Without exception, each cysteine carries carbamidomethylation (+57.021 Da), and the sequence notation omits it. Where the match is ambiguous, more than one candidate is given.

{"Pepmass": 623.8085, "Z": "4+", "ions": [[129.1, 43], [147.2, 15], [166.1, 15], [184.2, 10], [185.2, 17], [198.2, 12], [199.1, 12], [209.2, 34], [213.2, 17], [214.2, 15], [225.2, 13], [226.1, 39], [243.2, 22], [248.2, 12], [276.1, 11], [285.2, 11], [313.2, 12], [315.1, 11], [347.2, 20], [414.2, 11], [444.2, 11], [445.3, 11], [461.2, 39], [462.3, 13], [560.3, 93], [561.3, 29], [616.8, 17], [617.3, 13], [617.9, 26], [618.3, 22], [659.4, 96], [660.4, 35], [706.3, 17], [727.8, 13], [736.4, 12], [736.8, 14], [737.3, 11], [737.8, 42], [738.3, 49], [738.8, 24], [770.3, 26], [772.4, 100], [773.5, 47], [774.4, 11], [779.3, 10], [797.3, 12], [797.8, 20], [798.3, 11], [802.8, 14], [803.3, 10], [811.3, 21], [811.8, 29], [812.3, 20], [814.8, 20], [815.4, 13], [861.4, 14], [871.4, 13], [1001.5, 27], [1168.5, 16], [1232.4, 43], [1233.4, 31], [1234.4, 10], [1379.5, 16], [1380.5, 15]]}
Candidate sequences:
1. NKPTYTPHM(+15.99)DTGDFVIVVNAEK, probability 99%
Matched intensity: 49% | Bond coverage: 10 of 21 | From protein: Large ribosomal subunit protein uL13 (rplM, Q110D4) | Species: Trichodesmium erythraeum | Precursor neutral mass: 2491.205 Da | Order taken from the database: N1-K2, P3-D13
Fragment annotation:
- y1-H2O, 129.1
- y1, 147.2
- b2-H2O, 225.2
- b2-NH3, 226.1
- b2, 243.2
- y2, 276.1
- y3, 347.2
- y4-NH3, 444.2
- y4, 461.2
- y4 iso1, 462.3
- y5, 560.3
- y5 iso1, 561.3
- y6, 659.4
- y6 iso1, 660.4
- b13²⁺, 738.3
- y7, 772.4
- y7 iso1, 773.5
- b14-NH3²⁺ or b14-H2O²⁺, 802.8
- b14²⁺, 811.8
- y8, 871.4

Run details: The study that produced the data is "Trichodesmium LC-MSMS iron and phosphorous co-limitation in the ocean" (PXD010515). Species of origin: Trichodesmium erythraeum IMS101. The sample: strain: IMS101. Peptides were produced with trypsin as the protease. Data acquired on Orbitrap Fusion. The fragment scans are low resolution (about ±0.5 m/z).